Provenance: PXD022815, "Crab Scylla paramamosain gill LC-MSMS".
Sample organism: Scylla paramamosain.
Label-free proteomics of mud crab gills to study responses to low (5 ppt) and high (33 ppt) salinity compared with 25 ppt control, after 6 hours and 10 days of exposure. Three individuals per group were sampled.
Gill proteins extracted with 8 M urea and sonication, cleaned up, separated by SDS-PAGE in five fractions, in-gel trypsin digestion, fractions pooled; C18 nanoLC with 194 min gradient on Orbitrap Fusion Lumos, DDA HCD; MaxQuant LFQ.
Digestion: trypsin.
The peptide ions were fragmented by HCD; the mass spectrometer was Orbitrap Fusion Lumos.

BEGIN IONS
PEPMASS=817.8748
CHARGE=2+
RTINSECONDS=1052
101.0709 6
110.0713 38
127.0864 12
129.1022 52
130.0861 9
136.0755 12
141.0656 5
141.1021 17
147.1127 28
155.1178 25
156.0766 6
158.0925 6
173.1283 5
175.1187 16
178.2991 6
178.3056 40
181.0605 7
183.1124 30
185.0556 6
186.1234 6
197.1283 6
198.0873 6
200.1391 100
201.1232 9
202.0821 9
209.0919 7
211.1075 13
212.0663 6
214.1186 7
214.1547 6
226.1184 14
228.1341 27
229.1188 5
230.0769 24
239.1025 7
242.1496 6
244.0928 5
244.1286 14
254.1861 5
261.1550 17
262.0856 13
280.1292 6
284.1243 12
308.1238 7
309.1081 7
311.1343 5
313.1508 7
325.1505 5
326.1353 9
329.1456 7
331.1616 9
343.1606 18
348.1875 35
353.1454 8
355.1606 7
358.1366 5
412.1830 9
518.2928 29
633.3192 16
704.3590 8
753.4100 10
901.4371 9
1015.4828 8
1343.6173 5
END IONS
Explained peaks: y(1)-H2O at 129.1022; y(1)-NH3 at 130.0861; y(1) at 147.1127; a(2) at 200.1391; b(2)-NH3 at 211.1075; b(2) at 228.1341; int(ADG) at 244.0928; y(2)-NH3 at 244.1286; y(2) at 261.1550; b(3)-H2O at 325.1505; b(3)-NH3 at 326.1353; int(DNV) at 329.1456; y(3)-NH3 at 331.1616; b(3) at 343.1606; y(3) at 348.1875; int(NADG) at 358.1366; y(5) at 518.2928; y(6) at 633.3192; y(7) at 704.3590; y(9)-CH4SO at 901.4371; y(10)-CH4SO at 1015.4828; y(13)-CH4SO at 1343.6173
Best hit: NIDNVNM[Oxidation]NADGISNK
Assignment confidence: 0.99
Mods: oxidation on M7 | Monoisotopic mass: 1633.7366 Da | Mass error: -0.9 ppm | Intensity explained: 49% | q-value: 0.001 | Protein match: AP complex subunit beta (O3P69_017335, A0AAW0TVL5) | Location: 855-869 | Termini: one end was not made by the enzyme | Residues whose order the peaks leave open: N1-I2, N4-N8, G11-I12